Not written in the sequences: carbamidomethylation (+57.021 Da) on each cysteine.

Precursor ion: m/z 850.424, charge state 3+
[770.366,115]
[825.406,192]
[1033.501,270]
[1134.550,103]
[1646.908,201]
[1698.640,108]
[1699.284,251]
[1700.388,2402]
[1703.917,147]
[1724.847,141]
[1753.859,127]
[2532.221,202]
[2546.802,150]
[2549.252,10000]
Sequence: QAAAAGQFLS[-18.0106]NVQFTHAFSSDLTR 30%; alternatively none of these 70%
Precursor neutral mass: 2548.250 Da
Matched peaks: y(7) (825.41), y(9) (1033.50), y(10) (1134.55), b(17) (1724.85), prec (2549.25)

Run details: This one is from Mus musculus. Conditions of this sample: treatment: proximity-dependent biotinylation of Lima1 interactors; extract: anti-biotin antibody enrichment of biotinylated peptides. Digestion of the proteins employed trypsin. The experiment used timsTOF Pro as its mass spectrometer. Where isotope peaks gave a fragment's charge, it was converted to its singly charged m/z.